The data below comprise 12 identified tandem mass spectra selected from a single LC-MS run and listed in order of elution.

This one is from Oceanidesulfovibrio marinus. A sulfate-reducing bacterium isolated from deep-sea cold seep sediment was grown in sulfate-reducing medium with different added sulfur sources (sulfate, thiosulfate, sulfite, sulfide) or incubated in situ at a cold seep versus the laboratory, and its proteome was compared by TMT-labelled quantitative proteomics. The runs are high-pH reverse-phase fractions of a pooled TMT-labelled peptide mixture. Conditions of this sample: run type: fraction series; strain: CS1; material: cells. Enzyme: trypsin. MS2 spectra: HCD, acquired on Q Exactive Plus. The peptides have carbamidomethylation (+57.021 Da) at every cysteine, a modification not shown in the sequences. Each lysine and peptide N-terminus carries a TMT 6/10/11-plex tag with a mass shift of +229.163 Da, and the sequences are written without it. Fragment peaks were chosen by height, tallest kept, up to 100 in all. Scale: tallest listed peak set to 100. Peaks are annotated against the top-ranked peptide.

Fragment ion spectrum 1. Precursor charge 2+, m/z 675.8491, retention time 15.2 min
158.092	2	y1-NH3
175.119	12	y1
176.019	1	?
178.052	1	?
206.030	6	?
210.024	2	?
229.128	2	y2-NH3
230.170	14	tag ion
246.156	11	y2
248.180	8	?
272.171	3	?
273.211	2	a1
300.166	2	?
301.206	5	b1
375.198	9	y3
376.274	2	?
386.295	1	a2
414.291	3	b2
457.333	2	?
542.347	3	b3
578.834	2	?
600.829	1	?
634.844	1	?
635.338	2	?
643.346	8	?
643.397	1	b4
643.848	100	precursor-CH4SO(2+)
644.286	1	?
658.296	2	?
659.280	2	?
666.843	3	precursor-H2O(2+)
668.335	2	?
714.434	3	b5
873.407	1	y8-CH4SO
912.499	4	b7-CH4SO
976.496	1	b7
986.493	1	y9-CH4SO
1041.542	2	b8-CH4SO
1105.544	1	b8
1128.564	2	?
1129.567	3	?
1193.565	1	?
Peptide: ALQTAM[Oxidation]DEAR, 0.99
Modifications: oxidation on M6
Elemental formula: C52[13C]4H96N15[15N]O20S
Calculated mass: 1349.6812 Da
Mass error: +1.8 ppm
Explained intensity: 77%
Measured neutral mass: 1349.684 Da

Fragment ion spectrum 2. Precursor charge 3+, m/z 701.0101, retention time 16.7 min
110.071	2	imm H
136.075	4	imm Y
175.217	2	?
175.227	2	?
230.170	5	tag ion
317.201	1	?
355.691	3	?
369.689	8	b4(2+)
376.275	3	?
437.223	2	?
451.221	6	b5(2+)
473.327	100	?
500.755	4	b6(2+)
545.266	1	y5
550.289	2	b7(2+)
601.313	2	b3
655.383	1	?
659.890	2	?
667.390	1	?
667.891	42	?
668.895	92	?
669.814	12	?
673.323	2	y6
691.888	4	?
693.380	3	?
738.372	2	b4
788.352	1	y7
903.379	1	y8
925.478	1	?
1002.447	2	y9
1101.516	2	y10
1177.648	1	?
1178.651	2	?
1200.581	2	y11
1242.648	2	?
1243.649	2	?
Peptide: QENHYVVVDDQPGESR, 0.90
Modifications: only the fixed ones
Elemental formula: C86[13C]4H138N25[15N]O32
Calculated mass: 2100.0075 Da
Mass error: +0.5 ppm
Explained intensity: 14%
Protein's organism: Oceanidesulfovibrio marinus
Measured neutral mass: 2100.008 Da

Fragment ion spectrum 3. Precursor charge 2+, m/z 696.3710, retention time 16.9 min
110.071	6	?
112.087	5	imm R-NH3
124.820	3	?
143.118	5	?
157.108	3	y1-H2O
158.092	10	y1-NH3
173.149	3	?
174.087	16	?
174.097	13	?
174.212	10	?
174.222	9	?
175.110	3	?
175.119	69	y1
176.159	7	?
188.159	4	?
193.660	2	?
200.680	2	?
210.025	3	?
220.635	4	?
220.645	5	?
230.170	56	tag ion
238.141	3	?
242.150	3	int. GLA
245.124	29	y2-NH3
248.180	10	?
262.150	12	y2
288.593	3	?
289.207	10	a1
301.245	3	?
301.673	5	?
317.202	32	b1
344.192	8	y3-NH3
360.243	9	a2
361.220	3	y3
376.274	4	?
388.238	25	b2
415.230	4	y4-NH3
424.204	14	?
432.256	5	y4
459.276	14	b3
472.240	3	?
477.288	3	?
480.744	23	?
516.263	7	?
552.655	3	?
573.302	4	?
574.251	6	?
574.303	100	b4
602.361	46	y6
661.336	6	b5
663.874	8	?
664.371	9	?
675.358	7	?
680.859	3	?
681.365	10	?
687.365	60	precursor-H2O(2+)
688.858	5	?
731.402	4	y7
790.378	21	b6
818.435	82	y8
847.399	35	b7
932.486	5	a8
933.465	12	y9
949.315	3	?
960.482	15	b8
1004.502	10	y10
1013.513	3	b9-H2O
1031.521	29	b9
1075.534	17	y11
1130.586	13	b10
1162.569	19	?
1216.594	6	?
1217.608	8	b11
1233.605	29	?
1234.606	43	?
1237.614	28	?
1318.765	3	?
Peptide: SAADSEGLAVSR, 0.99
Modifications: only the fixed ones
Elemental formula: C54[13C]4H99N16[15N]O22
Calculated mass: 1390.7255 Da
Mass error: +1.4 ppm
Explained intensity: 68%
Protein's organism: Oceanidesulfovibrio marinus
Measured neutral mass: 1390.727 Da

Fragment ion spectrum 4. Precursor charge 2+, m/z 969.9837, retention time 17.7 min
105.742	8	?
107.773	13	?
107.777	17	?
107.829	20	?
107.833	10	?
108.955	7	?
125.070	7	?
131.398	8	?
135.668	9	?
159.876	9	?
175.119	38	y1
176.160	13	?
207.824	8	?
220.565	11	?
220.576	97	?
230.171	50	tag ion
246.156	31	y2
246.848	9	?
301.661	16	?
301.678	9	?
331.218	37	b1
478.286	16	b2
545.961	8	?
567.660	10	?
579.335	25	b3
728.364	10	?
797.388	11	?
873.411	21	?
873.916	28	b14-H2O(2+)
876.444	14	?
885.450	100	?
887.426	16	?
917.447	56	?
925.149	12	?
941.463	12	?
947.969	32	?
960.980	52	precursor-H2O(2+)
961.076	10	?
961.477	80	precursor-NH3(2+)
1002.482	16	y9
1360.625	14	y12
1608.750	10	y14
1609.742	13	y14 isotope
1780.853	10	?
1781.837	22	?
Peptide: TFTTQETMTNAHTAR, 0.90
Modifications: only the fixed ones
Elemental formula: C78[13C]4H132N23[15N]O28S
Calculated mass: 1937.9468 Da
Mass error: +3.1 ppm
Explained intensity: 40%
Protein's organism: Oceanidesulfovibrio marinus
Measured neutral mass: 1937.953 Da

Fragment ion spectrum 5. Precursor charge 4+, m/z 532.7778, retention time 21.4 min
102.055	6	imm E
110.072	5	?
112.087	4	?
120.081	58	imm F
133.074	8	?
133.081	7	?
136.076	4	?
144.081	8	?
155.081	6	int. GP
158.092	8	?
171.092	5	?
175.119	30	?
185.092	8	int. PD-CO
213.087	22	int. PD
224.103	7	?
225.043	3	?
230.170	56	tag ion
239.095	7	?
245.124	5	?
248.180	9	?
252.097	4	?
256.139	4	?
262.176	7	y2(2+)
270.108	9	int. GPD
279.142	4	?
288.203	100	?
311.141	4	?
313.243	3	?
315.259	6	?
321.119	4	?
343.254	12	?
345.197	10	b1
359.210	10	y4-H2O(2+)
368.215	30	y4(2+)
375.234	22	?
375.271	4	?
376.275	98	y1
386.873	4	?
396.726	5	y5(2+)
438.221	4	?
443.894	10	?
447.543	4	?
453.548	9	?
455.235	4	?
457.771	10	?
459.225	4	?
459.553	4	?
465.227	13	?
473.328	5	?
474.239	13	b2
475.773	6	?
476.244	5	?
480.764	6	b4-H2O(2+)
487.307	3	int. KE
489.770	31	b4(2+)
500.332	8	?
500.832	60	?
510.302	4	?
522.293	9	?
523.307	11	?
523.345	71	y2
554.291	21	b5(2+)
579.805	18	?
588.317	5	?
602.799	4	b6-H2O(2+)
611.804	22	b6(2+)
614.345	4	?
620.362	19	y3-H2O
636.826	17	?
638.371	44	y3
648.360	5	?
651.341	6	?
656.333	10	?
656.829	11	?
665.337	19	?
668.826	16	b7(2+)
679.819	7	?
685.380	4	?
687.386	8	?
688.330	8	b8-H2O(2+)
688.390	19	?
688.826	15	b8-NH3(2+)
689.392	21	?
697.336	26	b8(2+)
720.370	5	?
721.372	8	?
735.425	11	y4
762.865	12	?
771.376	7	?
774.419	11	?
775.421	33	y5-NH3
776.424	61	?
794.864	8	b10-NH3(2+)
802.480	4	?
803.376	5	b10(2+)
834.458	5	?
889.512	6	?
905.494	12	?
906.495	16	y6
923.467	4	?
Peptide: DEM[Oxidation]KEDNGPDFK, 0.99
Modifications: oxidation on M3
Elemental formula: C83[13C]12H149N18[15N]3O31S
Calculated mass: 2127.0763 Da
Mass error: +2.7 ppm
Explained intensity: 49%
Protein's organism: Oceanidesulfovibrio marinus
Measured neutral mass: 2127.082 Da

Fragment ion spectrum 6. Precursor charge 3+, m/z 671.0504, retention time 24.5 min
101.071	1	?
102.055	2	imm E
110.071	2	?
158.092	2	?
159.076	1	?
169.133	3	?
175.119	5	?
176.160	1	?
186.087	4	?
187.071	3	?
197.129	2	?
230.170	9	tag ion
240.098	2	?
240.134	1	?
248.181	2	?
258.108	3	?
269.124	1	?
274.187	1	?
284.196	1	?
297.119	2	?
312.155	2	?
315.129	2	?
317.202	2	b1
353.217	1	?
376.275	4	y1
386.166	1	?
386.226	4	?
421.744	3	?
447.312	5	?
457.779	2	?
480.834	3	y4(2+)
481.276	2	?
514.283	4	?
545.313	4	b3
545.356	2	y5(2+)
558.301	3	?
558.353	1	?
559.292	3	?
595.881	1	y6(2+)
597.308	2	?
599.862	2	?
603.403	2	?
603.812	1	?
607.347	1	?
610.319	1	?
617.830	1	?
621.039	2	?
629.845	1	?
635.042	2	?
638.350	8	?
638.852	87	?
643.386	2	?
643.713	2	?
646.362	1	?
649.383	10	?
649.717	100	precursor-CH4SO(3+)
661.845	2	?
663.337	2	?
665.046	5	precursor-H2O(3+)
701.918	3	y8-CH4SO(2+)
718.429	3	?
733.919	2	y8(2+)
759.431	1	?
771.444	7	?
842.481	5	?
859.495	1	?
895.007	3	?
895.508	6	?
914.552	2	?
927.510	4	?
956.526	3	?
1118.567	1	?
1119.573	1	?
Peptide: SIDEM[Oxidation]TENLKK, 0.90
Modifications: oxidation on M5
Elemental formula: C78[13C]12H154N17[15N]3O28S
Calculated mass: 2010.1276 Da
Mass error: +0.9 ppm
Explained intensity: 36%
Measured neutral mass: 2010.129 Da

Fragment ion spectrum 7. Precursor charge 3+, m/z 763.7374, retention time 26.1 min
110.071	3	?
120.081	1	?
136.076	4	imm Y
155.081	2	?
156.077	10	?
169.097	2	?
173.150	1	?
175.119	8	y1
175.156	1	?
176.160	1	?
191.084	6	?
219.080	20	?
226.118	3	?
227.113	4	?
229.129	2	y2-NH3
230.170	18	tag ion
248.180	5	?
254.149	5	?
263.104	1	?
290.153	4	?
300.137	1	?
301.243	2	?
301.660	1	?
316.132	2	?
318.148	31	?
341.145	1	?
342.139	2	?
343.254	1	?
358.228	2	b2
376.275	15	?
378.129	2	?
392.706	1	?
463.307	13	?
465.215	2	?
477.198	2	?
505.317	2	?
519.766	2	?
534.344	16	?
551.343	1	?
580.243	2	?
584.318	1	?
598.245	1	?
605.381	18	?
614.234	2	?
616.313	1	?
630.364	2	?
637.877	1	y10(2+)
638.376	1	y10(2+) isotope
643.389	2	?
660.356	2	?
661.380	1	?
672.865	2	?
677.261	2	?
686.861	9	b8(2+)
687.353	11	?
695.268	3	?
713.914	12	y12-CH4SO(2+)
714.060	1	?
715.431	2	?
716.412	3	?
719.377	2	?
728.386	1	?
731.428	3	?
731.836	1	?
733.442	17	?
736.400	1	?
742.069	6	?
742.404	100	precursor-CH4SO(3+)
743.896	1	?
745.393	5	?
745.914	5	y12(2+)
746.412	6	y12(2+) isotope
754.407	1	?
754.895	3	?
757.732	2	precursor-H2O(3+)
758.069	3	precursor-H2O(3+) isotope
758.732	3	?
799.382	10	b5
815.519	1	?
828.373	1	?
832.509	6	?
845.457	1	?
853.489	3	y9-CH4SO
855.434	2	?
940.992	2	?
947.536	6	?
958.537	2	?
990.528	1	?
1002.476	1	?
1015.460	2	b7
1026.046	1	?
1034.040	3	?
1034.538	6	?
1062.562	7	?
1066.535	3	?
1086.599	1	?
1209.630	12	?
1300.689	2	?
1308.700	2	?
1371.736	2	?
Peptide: GAYYDSEKPSM[Oxidation]GLAVAR, 0.90
Modifications: oxidation on M11
Elemental formula: C95[13C]8H163N23[15N]2O31S
Calculated mass: 2288.1877 Da
Mass error: +1.2 ppm
Explained intensity: 36%
Protein's organism: Oceanidesulfovibrio marinus
Measured neutral mass: 2288.190 Da

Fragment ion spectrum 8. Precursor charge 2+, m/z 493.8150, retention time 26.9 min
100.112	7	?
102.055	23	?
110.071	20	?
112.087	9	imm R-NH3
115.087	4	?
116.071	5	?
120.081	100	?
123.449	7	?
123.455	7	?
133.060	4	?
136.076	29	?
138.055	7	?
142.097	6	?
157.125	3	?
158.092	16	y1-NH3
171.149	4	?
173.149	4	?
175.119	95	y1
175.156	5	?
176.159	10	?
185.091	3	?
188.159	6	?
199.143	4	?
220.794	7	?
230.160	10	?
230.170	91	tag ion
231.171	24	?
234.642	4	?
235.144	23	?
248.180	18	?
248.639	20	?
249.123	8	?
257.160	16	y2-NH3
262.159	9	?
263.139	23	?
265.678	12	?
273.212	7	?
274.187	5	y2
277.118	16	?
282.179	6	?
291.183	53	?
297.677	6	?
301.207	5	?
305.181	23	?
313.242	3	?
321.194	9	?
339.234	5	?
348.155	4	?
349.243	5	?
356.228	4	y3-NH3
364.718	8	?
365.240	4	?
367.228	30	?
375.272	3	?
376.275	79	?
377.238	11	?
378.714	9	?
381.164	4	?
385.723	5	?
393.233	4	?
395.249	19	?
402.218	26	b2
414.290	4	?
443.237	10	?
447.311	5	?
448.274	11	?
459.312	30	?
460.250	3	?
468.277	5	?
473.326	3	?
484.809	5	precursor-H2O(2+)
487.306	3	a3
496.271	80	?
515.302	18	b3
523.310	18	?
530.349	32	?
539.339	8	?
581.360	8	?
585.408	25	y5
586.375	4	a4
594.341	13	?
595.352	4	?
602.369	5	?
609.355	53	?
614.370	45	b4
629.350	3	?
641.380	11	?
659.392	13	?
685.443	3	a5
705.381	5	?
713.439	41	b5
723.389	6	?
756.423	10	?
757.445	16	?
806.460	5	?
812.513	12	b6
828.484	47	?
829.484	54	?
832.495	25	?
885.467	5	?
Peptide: GDLVVVR, 0.99
Modifications: only the fixed ones
Elemental formula: C41[13C]4H80N11[15N]O12
Calculated mass: 985.6123 Da
Mass error: +3.2 ppm
Explained intensity: 25%
Measured neutral mass: 985.615 Da
Probably mixed in: HEIFEAM[Oxidation]K/3 at m/z 493.61, with y1 = 376.28 | b2 = 496.27 | y2 = 523.31 | b3 = 609.36 | y4 = 723.39 | b4 = 756.42 | b5 = 885.47

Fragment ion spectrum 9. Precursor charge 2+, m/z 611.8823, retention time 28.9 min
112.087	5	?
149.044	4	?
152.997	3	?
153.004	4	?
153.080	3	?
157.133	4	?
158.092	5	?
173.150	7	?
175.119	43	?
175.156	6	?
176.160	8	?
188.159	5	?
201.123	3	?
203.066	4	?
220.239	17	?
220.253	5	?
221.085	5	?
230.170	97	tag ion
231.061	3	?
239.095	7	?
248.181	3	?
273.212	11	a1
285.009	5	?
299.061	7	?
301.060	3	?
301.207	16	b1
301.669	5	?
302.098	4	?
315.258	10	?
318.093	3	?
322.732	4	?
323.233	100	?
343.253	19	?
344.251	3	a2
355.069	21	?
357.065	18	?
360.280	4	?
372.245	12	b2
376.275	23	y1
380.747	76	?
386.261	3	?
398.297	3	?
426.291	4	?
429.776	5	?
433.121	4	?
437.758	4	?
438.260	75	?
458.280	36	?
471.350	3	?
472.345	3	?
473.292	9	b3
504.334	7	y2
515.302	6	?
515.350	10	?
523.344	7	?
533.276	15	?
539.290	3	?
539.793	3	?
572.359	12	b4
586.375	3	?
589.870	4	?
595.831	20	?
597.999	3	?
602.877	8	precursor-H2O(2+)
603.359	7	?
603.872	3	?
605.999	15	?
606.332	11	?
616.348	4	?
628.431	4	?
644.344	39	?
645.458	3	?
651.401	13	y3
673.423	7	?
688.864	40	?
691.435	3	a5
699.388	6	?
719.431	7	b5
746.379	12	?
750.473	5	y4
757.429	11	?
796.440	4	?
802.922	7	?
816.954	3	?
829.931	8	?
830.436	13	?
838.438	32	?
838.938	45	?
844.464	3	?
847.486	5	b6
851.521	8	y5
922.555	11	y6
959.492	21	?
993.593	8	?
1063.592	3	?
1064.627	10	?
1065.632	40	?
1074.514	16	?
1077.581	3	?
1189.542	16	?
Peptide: AATVFQK, 0.90
Modifications: only the fixed ones
Elemental formula: C51[13C]8H97N11[15N]2O14
Calculated mass: 1221.7487 Da
Mass error: +1.1 ppm
Explained intensity: 20%
Measured neutral mass: 1221.750 Da

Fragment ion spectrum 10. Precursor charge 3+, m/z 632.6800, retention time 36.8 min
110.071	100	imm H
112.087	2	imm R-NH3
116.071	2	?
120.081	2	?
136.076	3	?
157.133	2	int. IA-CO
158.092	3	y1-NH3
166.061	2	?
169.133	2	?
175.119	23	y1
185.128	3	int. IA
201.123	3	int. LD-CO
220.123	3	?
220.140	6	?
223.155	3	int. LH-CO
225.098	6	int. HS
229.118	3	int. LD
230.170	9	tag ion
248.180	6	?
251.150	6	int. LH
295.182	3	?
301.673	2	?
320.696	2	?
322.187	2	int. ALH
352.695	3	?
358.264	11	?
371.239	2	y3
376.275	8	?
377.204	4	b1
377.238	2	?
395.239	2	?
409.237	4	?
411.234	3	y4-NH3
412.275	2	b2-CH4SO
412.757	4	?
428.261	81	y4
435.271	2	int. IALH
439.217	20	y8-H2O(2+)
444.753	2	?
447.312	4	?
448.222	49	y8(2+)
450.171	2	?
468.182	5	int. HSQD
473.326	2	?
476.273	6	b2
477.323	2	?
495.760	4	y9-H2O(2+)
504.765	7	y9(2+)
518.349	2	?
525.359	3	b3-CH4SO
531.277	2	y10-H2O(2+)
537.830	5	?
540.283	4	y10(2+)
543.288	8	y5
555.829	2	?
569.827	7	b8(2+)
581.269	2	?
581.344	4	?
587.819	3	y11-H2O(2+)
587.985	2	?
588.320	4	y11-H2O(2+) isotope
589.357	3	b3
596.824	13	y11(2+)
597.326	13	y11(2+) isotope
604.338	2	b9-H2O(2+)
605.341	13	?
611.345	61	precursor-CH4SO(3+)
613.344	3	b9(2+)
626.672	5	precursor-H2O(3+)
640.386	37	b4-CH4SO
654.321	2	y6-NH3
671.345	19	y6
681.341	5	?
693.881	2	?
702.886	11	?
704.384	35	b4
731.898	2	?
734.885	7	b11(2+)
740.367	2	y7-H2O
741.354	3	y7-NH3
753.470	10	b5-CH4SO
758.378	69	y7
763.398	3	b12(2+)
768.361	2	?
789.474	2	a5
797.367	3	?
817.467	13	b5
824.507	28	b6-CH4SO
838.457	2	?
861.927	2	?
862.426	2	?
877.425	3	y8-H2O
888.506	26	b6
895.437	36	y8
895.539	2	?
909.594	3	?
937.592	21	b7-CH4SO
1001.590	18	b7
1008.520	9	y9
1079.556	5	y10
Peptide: M[Oxidation]VLDIALHSQDGPVR, 0.99
Modifications: oxidation on M1
Elemental formula: C79[13C]4H139N22[15N]O25S
Calculated mass: 1895.0138 Da
Mass error: +2.3 ppm
Explained intensity: 85%
Protein's organism: Oceanidesulfovibrio marinus
Measured neutral mass: 1895.018 Da

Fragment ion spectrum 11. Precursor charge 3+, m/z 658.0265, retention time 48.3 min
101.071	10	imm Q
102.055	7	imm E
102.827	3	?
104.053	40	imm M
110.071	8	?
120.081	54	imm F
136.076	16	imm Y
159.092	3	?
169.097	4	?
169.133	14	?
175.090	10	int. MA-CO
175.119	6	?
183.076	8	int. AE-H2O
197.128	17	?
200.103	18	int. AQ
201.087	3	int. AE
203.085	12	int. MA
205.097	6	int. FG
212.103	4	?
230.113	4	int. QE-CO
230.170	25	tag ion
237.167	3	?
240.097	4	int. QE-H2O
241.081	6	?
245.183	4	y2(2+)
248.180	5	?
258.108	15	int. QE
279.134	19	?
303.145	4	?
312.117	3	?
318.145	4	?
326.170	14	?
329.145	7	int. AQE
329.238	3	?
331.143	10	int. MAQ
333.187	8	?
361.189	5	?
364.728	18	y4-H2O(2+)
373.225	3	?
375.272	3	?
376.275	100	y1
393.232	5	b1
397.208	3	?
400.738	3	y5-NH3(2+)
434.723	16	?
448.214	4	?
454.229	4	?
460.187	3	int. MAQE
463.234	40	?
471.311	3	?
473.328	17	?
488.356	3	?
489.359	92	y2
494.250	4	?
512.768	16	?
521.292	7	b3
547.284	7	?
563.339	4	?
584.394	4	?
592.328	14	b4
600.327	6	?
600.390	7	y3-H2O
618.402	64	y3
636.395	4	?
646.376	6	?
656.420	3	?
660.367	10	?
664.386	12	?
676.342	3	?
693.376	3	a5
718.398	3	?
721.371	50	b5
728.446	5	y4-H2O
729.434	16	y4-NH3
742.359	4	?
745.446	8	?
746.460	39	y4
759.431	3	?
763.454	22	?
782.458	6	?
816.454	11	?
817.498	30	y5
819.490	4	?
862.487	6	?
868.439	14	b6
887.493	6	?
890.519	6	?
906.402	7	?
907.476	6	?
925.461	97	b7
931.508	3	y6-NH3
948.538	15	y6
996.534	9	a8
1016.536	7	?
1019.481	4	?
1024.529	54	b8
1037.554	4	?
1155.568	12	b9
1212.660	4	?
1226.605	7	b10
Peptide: YGAAEFGVMAQELK, 0.99
Modifications: only the fixed ones
Elemental formula: C84[13C]8H144N18[15N]2O25S
Calculated mass: 1971.0541 Da
Mass error: +1.8 ppm
Explained intensity: 69%
Measured neutral mass: 1971.058 Da

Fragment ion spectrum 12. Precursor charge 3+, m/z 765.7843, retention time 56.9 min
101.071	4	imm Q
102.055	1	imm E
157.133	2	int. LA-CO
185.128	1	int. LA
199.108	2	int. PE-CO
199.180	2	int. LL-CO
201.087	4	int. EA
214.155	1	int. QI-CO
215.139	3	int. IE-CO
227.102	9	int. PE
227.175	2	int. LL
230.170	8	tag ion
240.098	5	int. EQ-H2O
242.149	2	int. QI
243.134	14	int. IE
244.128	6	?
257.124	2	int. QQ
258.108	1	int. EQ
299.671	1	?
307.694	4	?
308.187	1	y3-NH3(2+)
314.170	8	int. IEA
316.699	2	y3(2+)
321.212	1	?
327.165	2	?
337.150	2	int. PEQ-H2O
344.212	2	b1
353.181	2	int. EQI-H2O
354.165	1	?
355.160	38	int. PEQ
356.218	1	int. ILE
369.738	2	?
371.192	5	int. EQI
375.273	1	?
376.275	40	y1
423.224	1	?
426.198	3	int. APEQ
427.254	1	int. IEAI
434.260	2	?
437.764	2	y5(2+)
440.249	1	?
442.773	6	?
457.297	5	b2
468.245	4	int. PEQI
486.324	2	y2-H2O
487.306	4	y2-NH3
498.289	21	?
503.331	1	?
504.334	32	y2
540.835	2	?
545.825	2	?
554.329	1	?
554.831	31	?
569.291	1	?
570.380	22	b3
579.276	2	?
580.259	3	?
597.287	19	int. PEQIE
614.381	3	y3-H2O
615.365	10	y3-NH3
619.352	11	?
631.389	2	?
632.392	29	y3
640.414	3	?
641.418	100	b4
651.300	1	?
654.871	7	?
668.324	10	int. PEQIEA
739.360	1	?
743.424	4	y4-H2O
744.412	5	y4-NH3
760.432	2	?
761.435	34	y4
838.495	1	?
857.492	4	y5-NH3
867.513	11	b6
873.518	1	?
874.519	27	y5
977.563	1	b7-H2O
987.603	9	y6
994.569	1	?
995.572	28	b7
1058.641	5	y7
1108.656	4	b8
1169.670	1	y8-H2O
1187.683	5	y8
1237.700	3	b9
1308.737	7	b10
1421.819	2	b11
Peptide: NLLAPEQIEAILEQQK, 0.99
Modifications: only the fixed ones
Elemental formula: C97[13C]8H177N23[15N]2O31
Calculated mass: 2294.3251 Da
Mass error: +2.6 ppm
Explained intensity: 82%
Protein's organism: Oceanidesulfovibrio marinus
Measured neutral mass: 2294.331 Da